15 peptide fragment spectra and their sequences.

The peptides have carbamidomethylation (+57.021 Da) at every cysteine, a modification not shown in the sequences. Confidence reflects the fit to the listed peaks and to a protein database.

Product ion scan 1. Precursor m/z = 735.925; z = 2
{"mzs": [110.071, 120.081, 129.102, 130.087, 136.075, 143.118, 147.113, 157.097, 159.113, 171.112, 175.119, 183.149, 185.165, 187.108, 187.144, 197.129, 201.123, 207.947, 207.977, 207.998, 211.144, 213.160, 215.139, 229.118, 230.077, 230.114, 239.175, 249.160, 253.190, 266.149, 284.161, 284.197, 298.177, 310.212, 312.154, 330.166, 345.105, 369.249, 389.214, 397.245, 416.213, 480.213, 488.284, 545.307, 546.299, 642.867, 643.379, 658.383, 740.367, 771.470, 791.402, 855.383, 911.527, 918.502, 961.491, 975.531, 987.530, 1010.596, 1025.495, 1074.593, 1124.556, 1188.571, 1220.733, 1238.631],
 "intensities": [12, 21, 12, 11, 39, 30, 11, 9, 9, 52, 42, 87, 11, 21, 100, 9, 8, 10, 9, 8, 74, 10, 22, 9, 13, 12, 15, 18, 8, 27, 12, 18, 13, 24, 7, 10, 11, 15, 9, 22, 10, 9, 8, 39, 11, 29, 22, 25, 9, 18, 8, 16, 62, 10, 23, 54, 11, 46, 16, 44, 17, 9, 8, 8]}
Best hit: VSPIVGM(ox)LIGVVDR
Posterior probability: 0.99
Bonds covered: 11 of 13
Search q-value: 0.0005
Measured neutral mass: 1469.835 Da
Annotated peaks: 175.119 (y1), 389.214 (y3), 488.284 (y4), 545.307 (y5), 658.383 (y6), 771.470 (y7), 918.502 (y8), 975.531 (y9), 1074.593 (y10), 642.867 (y12^2), 187.108 (b2), 284.161 (b3), 397.245 (b4), 911.527 (y9-CH4SO), 1010.596 (y10-CH4SO), 1220.733 (y12-CH4SO), 266.149 (b3-H2O), 159.113 (a2), 369.249 (a4), 284.197 (internal LIG), 298.177 (internal SPI), 310.212 (internal PIV)

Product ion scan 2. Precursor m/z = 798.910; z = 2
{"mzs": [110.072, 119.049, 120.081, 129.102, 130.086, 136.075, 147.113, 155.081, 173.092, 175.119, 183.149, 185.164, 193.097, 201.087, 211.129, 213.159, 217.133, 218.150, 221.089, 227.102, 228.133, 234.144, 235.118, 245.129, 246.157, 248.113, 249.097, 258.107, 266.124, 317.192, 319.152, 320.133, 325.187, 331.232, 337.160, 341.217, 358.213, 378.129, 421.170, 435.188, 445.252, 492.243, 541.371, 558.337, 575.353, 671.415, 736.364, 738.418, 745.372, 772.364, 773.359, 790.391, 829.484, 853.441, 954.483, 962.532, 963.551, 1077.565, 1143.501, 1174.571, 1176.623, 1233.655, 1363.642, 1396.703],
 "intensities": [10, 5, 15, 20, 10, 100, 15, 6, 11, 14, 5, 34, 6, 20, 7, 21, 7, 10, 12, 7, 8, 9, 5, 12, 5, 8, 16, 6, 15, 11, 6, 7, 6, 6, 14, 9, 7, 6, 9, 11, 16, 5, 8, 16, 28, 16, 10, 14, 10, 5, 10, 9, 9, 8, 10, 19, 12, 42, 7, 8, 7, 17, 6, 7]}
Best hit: AEYGVDYQLLQAAR
Posterior probability: 0.90
Bonds covered: 11 of 13
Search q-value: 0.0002
Measured neutral mass: 1595.805 Da
Annotated peaks: 175.119 (y1), 246.157 (y2), 317.192 (y3), 445.252 (y4), 558.337 (y5), 671.415 (y6), 962.532 (y8), 1077.565 (y9), 1176.623 (y10), 1233.655 (y11), 1396.703 (y12), 201.087 (b2), 421.170 (b4), 173.092 (a2), 790.391 (prec-NH3^2), 435.188 (internal YGVD), 136.075 (Y immonium)

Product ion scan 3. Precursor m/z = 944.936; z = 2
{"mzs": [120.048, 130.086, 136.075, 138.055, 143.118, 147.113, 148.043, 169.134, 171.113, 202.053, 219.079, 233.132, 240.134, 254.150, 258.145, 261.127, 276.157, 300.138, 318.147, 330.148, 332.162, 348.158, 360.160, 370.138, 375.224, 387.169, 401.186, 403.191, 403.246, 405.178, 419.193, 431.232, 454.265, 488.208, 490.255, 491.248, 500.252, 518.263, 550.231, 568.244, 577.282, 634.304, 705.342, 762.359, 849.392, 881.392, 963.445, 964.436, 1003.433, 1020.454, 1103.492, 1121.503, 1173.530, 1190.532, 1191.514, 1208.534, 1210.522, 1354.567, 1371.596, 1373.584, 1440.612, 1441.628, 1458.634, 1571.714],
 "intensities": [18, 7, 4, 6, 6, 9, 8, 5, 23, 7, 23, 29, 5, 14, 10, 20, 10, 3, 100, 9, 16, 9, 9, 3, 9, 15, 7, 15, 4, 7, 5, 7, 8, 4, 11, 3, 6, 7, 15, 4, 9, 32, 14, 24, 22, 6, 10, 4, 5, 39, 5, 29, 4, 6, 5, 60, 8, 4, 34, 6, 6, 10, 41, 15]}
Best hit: VAM(ox)ISYSTGNSGAGSDVEK
Posterior probability: 0.99
Bonds covered: 17 of 18
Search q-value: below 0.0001
Measured neutral mass: 1887.857 Da
Annotated peaks: 147.113 (y1), 276.157 (y2), 375.224 (y3), 490.255 (y4), 577.282 (y5), 634.304 (y6), 705.342 (y7), 762.359 (y8), 849.392 (y9), 963.445 (y10), 1020.454 (y11), 1121.503 (y12), 1208.534 (y13), 1371.596 (y14), 1458.634 (y15), 1571.714 (y16), 171.113 (b2), 318.147 (b3), 431.232 (b4), 518.263 (b5), 130.086 (y1-NH3), 258.145 (y2-H2O), 1003.433 (y11-NH3), 1103.492 (y12-H2O), 1190.532 (y13-H2O), 1191.514 (y13-NH3), 1354.567 (y14-NH3), 1440.612 (y15-H2O), 254.150 (b3-CH4SO), 300.138 (b3-H2O), 454.265 (b5-CH4SO), 500.252 (b5-H2O), 143.118 (a2), 219.079 (internal AM(ox)), 233.132 (internal M(ox)I-CO), 261.127 (internal M(ox)I), 330.148 (internal M(ox)IS-H2O), 332.162 (internal AM(ox)I), 348.158 (internal M(ox)IS), 419.193 (internal AM(ox)IS), 136.075 (Y immonium)

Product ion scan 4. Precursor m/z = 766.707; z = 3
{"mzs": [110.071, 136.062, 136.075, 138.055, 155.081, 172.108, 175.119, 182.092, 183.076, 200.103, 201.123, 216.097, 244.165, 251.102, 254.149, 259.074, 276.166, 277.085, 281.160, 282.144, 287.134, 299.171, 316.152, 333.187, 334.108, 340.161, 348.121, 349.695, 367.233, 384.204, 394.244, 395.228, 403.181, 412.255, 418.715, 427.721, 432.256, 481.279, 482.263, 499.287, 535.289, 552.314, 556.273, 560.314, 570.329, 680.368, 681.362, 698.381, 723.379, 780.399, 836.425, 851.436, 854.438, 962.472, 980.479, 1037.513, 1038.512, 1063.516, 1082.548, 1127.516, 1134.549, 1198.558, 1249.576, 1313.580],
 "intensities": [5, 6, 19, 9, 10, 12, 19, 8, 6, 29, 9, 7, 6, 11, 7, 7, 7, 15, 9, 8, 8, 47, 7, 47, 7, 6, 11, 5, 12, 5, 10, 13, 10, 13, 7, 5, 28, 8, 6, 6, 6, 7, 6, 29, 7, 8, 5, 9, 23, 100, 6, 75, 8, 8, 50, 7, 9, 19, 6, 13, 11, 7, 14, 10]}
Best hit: QAVISAQSSLDAM(ox)EAGYQVGTR
Posterior probability: 0.99
Bonds covered: 18 of 21
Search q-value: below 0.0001
Measured neutral mass: 2297.099 Da
Annotated peaks: 175.119 (y1), 276.166 (y2), 333.187 (y3), 432.256 (y4), 560.314 (y5), 723.379 (y6), 780.399 (y7), 851.436 (y8), 980.479 (y9), 1127.516 (y10), 1198.558 (y11), 1313.580 (y12), 200.103 (b2), 299.171 (b3), 412.255 (b4), 499.287 (b5), 570.329 (b6), 698.381 (b7), 962.472 (y9-H2O), 1063.516 (y10-CH4SO), 1134.549 (y11-CH4SO), 1249.576 (y12-CH4SO), 182.092 (b2-H2O), 183.076 (b2-NH3), 281.160 (b3-H2O), 282.144 (b3-NH3), 394.244 (b4-H2O), 395.228 (b4-NH3), 481.279 (b5-H2O), 482.263 (b5-NH3), 552.314 (b6-H2O), 680.368 (b7-H2O), 681.362 (b7-NH3), 854.438 (b9-H2O), 1082.548 (b11-H2O), 172.108 (a2), 201.123 (internal IS), 216.097 (internal QS), 259.074 (internal M(ox)E-H2O), 277.085 (internal M(ox)E), 287.134 (internal SAQ), 316.152 (internal SLD), 334.108 (internal DAM(ox)), 348.121 (internal AM(ox)E), 403.181 (internal SSLD), 136.075 (Y immonium)

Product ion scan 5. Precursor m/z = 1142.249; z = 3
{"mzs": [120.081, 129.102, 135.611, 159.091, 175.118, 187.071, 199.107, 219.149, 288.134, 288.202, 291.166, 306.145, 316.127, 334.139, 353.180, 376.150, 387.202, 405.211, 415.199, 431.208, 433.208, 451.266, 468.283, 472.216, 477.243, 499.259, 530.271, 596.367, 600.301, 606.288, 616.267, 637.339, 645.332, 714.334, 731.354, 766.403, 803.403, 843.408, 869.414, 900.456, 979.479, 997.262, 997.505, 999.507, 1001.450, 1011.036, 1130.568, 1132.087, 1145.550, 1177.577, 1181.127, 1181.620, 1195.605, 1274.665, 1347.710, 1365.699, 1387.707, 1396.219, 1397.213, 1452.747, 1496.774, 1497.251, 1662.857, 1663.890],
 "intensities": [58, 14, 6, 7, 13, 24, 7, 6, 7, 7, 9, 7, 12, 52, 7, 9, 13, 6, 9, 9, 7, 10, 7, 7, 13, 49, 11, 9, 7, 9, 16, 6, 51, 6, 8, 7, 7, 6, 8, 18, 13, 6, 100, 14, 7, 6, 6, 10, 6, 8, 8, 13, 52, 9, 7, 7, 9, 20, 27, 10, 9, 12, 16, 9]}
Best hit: EGFVGGSPFWVNQAGTKPISGLPTPPGTPAWGSK
Posterior probability: 0.90
Bonds covered: 16 of 33
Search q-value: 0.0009
Measured neutral mass: 3423.725 Da
Annotated peaks: 291.166 (y3), 477.243 (y4), 645.332 (y6), 803.403 (y8), 900.456 (y9), 997.505 (y10), 499.259 (y10^2), 1195.605 (y12), 1365.699 (y14), 1452.747 (y15), 1662.857 (y17), 1181.127 (y24^2), 1347.710 (y26^2), 1396.219 (y27^2), 1496.774 (y30^2), 187.071 (b2), 334.139 (b3), 433.208 (b4), 129.102 (y1-H2O), 530.271 (y5-H2O), 1387.707 (y27-NH3^2), 316.127 (b3-H2O), 415.199 (b4-H2O), 472.216 (b5-H2O), 616.267 (b7-H2O), 1145.550 (b11-H2O), 306.145 (a3), 405.211 (a4), 199.107 (internal PT), 353.180 (internal TPPG), 431.208 (internal PFW), 468.283 (internal PISGL), 120.081 (F immonium), 159.091 (W immonium), 1181.620 (y24^2+i)

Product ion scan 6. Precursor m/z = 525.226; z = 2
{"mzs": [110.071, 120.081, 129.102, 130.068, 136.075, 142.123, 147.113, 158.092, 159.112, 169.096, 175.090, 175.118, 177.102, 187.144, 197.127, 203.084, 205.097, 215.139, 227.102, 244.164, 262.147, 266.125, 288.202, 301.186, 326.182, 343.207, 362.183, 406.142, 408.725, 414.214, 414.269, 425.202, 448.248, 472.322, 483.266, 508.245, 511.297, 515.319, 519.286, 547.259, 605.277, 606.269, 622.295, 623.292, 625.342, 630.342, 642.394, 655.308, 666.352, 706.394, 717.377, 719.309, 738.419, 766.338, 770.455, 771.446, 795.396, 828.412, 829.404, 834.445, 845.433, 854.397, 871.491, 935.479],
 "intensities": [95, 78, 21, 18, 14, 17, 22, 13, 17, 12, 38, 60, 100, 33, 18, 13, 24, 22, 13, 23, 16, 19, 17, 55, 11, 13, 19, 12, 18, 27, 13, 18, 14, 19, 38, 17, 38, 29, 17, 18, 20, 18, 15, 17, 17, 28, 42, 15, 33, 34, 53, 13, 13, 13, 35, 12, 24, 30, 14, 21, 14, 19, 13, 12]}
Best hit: MAQFM(ox)YDK
Posterior probability: 0.90
Bonds covered: 4 of 7
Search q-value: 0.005
Measured neutral mass: 1048.437 Da
Annotated peaks: 147.113 (y1), 425.202 (y3), 719.309 (y5), 203.084 (b2), 129.102 (y1-H2O), 655.308 (y5-CH4SO), 175.090 (a2), 120.081 (F immonium), 136.075 (Y immonium)

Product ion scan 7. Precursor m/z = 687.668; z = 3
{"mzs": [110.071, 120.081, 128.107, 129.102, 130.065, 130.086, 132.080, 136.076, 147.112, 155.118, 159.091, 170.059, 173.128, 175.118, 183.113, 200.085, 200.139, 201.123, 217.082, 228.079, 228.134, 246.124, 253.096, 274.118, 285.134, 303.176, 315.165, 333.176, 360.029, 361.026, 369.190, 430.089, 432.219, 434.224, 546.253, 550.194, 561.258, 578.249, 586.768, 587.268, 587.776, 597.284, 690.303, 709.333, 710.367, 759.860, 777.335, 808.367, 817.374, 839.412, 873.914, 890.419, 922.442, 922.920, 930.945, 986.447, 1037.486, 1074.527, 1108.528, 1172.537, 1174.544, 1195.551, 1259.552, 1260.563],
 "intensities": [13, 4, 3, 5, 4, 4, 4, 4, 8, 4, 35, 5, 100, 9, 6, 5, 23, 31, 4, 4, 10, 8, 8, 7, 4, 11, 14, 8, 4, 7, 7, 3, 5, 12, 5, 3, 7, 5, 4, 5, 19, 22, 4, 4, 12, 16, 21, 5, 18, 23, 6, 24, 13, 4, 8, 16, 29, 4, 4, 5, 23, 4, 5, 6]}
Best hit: SLNIDTGSVHFLSEEEQR
Posterior probability: 0.99
Bonds covered: 14 of 17
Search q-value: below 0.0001
Measured neutral mass: 2059.982 Da
Annotated peaks: 175.118 (y1), 303.176 (y2), 432.219 (y3), 561.258 (y4), 690.303 (y5), 777.335 (y6), 890.419 (y7), 1037.486 (y8), 1174.544 (y9), 587.776 (y9^2), 709.333 (y12^2), 759.860 (y13^2), 817.374 (y14^2), 873.914 (y15^2), 930.945 (y16^2), 201.123 (b2), 315.165 (b3), 808.367 (y14-H2O^2), 183.113 (b2-H2O), 173.128 (a2), 200.139 (internal LN-CO), 217.082 (internal DT), 228.134 (internal LN), 285.134 (internal HF), 110.071 (H immonium), 120.081 (F immonium)

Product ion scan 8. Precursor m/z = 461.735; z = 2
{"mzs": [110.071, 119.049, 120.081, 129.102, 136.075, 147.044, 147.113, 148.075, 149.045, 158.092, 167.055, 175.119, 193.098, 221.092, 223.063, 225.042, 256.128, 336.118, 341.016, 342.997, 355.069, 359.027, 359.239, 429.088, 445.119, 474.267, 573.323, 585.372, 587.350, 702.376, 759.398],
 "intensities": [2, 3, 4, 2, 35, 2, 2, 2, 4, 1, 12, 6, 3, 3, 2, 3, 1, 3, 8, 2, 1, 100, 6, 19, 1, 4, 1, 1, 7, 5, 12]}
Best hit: YGDLDALR
Posterior probability: 0.99
Bonds covered: 6 of 7
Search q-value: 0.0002
Measured neutral mass: 921.455 Da
Annotated peaks: 175.119 (y1), 359.239 (y3), 474.267 (y4), 587.350 (y5), 702.376 (y6), 759.398 (y7), 221.092 (b2), 336.118 (b3), 158.092 (y1-NH3), 193.098 (a2), 136.075 (Y immonium)

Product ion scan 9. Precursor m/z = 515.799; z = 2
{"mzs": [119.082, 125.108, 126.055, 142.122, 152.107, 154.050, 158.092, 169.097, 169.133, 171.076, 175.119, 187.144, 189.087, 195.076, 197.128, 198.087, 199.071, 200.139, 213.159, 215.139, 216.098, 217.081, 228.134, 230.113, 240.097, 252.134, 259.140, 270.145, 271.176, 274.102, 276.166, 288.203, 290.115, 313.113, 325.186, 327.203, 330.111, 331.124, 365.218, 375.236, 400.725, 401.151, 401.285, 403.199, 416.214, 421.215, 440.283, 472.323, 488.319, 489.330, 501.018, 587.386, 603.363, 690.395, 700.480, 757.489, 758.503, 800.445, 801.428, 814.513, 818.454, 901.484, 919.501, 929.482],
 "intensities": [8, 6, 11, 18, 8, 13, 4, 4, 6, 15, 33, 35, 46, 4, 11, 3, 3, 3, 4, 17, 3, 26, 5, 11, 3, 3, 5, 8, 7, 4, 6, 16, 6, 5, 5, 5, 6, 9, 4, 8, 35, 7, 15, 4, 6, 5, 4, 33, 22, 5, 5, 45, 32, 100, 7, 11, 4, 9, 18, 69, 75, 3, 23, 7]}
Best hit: SEGGIVLVTR
Posterior probability: 0.99
Bonds covered: 8 of 9
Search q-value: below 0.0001
Measured neutral mass: 1029.583 Da
Annotated peaks: 175.119 (y1), 276.166 (y2), 375.236 (y3), 488.319 (y4), 587.386 (y5), 757.489 (y7), 814.513 (y8), 217.081 (b2), 274.102 (b3), 331.124 (b4), 158.092 (y1-NH3), 259.140 (y2-NH3), 199.071 (b2-H2O), 313.113 (b4-H2O), 189.087 (a2), 228.134 (internal GGI), 327.203 (internal GGIV)

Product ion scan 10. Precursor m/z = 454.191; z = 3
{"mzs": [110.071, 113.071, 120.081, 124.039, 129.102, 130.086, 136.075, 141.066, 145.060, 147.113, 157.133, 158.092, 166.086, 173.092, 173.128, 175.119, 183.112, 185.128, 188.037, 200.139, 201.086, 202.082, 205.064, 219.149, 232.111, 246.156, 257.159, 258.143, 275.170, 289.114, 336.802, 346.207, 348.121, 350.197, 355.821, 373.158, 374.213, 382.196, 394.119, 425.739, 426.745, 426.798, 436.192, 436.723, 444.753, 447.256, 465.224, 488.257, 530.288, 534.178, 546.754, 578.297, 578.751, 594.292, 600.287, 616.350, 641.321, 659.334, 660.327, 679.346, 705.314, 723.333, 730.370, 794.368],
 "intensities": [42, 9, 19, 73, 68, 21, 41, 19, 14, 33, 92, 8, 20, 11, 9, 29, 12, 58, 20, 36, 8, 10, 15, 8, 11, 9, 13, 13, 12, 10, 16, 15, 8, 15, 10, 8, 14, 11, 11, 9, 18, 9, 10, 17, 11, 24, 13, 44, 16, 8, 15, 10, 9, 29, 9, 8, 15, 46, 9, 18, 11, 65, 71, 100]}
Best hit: GM(ox)YDDM(ox)KNQAR
Posterior probability: 0.90
Bonds covered: 7 of 10
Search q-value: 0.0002
Measured neutral mass: 1359.551 Da
Annotated peaks: 175.119 (y1), 246.156 (y2), 374.213 (y3), 488.257 (y4), 616.350 (y5), 382.196 (y6^2), 578.751 (y9^2), 205.064 (b2), 158.092 (y1-NH3), 350.197 (y6-CH4SO^2), 546.754 (y9-CH4SO^2), 141.066 (b2-CH4SO), 534.178 (b5-CH4SO), 136.075 (Y immonium)

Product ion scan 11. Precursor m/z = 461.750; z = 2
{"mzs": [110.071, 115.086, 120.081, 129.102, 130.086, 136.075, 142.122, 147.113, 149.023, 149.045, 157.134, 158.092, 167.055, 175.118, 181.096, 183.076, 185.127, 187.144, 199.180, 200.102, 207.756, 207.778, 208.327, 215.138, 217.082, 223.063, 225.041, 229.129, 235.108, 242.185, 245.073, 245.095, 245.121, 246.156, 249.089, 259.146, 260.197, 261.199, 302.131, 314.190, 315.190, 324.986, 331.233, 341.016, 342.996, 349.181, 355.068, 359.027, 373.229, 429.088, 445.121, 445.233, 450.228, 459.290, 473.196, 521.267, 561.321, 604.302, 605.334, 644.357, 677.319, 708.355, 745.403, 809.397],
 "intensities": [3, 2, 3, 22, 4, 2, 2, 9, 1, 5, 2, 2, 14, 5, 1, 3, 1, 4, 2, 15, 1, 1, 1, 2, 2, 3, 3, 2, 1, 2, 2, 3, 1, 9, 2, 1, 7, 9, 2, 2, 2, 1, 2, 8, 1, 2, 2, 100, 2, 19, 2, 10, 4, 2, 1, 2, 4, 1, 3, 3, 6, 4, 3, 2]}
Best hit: LTM(ox)TEAIK
Posterior probability: 0.90
Bonds covered: 6 of 7
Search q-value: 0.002
Measured neutral mass: 921.485 Da
Annotated peaks: 147.113 (y1), 260.197 (y2), 331.233 (y3), 561.321 (y5), 708.355 (y6), 809.397 (y7), 215.138 (b2), 129.102 (y1-H2O), 130.086 (y1-NH3), 242.185 (y2-H2O), 644.357 (y6-CH4SO), 745.403 (y7-CH4SO), 187.144 (a2)

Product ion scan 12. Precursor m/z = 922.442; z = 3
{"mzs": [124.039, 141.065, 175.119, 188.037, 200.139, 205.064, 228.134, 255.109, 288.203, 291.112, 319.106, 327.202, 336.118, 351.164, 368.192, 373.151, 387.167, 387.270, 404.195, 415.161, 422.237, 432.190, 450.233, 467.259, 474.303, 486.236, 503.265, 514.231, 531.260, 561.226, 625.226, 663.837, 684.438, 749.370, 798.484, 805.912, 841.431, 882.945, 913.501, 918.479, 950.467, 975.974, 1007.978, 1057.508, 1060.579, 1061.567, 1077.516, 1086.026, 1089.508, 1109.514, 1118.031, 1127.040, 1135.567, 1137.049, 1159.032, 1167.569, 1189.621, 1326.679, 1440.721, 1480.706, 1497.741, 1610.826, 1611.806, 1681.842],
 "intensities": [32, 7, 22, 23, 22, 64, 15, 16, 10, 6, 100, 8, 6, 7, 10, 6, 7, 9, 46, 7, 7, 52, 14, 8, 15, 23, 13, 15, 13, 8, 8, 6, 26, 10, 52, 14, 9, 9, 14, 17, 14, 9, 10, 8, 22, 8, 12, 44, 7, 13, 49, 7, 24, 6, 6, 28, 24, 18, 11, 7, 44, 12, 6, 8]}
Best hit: GM(ox)NLVGYDAM(ox)AIGNHEFDNPLSVLR
Posterior probability: 0.99
Bonds covered: 21 of 24
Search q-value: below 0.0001
Measured neutral mass: 2764.304 Da
Annotated peaks: 175.119 (y1), 288.203 (y2), 387.270 (y3), 474.303 (y4), 684.438 (y6), 798.484 (y7), 913.501 (y8), 1060.579 (y9), 1189.621 (y10), 1326.679 (y11), 663.837 (y11^2), 1440.721 (y12), 1497.741 (y13), 749.370 (y13^2), 1610.826 (y14), 805.912 (y14^2), 1681.842 (y15), 841.431 (y15^2), 950.467 (y17^2), 1007.978 (y18^2), 1089.508 (y19^2), 1118.031 (y20^2), 1167.569 (y21^2), 205.064 (b2), 319.106 (b3), 432.190 (b4), 531.260 (b5), 1480.706 (y13-NH3), 1086.026 (y20-CH4SO^2), 1109.514 (y20-NH3^2), 1135.567 (y21-CH4SO^2), 1159.032 (y21-NH3^2), 141.065 (b2-CH4SO), 255.109 (b3-CH4SO), 368.192 (b4-CH4SO), 415.161 (b4-NH3), 467.259 (b5-CH4SO), 514.231 (b5-NH3), 291.112 (a3), 404.195 (a4), 503.265 (a5), 200.139 (internal NL-CO), 228.134 (internal NL), 327.202 (internal NLV), 336.118 (internal GYD)

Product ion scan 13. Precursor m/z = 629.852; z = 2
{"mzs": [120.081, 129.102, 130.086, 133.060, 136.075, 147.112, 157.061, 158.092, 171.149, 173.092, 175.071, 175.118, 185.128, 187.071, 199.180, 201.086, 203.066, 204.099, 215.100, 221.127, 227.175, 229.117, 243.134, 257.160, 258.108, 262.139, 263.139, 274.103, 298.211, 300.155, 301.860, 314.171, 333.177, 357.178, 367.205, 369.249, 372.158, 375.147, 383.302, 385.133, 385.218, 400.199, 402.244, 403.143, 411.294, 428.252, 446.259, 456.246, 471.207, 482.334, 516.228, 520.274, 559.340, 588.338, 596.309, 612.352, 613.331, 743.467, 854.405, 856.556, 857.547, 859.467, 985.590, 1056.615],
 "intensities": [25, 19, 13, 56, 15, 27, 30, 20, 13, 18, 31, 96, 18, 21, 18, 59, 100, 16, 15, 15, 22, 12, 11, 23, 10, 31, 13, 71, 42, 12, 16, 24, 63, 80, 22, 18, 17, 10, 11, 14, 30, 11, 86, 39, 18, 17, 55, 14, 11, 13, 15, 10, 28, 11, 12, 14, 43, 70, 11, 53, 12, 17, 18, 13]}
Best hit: SDAELLAILADK
Posterior probability: 0.99
Bonds covered: 9 of 11
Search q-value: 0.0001
Measured neutral mass: 1257.689 Da
Annotated peaks: 147.112 (y1), 262.139 (y2), 333.177 (y3), 446.259 (y4), 559.340 (y5), 743.467 (y7), 856.556 (y8), 985.590 (y9), 1056.615 (y10), 203.066 (b2), 274.103 (b3), 403.143 (b4), 516.228 (b5), 129.102 (y1-H2O), 130.086 (y1-NH3), 428.252 (y4-H2O), 385.133 (b4-H2O), 175.071 (a2), 375.147 (a4), 298.211 (internal LLA), 300.155 (internal LAD), 314.171 (internal AEL), 369.249 (internal AILA), 411.294 (internal LLAI)

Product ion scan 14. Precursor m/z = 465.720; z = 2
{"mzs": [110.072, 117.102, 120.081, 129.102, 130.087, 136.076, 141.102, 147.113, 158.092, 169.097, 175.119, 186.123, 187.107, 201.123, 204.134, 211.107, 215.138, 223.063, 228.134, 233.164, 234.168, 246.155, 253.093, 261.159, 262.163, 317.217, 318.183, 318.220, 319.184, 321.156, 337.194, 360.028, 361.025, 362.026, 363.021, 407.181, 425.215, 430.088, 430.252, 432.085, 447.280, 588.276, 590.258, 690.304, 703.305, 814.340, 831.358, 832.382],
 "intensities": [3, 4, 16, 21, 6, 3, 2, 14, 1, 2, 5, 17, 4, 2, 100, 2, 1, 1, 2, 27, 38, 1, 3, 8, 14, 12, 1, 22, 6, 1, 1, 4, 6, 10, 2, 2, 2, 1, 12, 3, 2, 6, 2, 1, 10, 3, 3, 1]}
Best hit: VQDYSYR
Posterior probability: 0.90
Bonds covered: 5 of 6
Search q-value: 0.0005
Measured neutral mass: 929.425 Da
Annotated peaks: 175.119 (y1), 425.215 (y3), 588.276 (y4), 703.305 (y5), 831.358 (y6), 228.134 (b2), 158.092 (y1-NH3), 321.156 (y2-NH3), 814.340 (y6-NH3), 407.181 (y6-H2O^2), 211.107 (b2-NH3), 136.076 (Y immonium)

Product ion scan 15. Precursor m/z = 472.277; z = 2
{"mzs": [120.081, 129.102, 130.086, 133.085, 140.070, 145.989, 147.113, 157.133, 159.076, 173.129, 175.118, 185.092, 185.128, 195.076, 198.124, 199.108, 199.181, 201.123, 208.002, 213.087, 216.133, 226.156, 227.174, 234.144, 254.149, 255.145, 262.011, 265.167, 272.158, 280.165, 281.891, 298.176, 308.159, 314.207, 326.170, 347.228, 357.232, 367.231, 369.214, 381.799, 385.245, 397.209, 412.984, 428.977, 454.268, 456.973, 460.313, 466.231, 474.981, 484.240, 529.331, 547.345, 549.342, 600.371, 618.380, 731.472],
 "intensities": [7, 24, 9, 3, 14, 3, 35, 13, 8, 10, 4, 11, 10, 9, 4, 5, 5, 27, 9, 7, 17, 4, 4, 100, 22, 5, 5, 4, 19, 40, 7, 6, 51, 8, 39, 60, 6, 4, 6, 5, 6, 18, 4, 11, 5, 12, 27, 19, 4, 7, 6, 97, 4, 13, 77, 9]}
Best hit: (pyro)-QTLASILSK
Posterior probability: 0.99
Bonds covered: 7 of 8
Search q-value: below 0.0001
Measured neutral mass: 942.539 Da
Annotated peaks: 147.113 (y1), 234.144 (y2), 347.228 (y3), 460.313 (y4), 547.345 (y5), 618.380 (y6), 731.472 (y7), 213.087 (b2), 326.170 (b3), 397.209 (b4), 484.240 (b5), 129.102 (y1-H2O), 130.086 (y1-NH3), 216.133 (y2-H2O), 529.331 (y5-H2O), 265.167 (y5-H2O^2), 600.371 (y6-H2O), 357.232 (y7-H2O^2), 195.076 (b2-H2O), 308.159 (b3-H2O), 466.231 (b5-H2O), 185.092 (a2), 298.176 (a3), 369.214 (a4), 157.133 (internal LA-CO), 159.076 (internal AS), 173.129 (internal SI-CO), 185.128 (internal LA), 199.181 (internal IL-CO), 201.123 (internal SI), 227.174 (internal IL), 254.149 (internal LAS-H2O), 272.158 (internal LAS), 314.207 (internal SIL), 385.245 (internal LASI)

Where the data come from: The sample was digested using trypsin. Instrument and fragmentation method: Q Exactive, HCD.